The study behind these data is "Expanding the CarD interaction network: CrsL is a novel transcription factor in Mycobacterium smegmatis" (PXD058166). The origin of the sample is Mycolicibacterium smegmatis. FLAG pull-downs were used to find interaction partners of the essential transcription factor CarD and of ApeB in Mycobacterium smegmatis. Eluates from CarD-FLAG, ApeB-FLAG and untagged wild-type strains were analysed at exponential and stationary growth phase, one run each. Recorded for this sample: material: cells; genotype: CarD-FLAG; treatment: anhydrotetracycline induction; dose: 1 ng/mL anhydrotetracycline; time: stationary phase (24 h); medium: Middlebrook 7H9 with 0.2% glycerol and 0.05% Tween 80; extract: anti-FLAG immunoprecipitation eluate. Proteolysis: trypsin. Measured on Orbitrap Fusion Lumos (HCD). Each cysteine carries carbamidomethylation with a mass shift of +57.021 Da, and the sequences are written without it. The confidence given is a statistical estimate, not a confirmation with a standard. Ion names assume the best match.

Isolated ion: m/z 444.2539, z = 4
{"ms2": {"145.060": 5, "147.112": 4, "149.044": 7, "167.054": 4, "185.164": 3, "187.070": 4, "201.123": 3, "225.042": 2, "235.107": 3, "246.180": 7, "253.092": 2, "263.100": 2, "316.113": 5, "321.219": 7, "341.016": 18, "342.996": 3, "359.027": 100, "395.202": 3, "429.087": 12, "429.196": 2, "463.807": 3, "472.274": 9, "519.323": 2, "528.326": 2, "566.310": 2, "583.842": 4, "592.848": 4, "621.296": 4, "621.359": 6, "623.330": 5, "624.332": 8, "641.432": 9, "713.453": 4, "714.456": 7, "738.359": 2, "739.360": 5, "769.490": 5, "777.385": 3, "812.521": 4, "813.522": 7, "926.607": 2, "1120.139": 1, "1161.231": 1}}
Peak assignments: 147.11: y1 +K | 246.18: y2 +V | 641.43: y6 | 321.22: y6^2+ | 769.49: y8 +GA | 145.06: a2
Match: GDIPDHSIAVGAPAKVVK
Probability: 60%
Runners-up: none
Precursor neutral mass: 1772.986 Da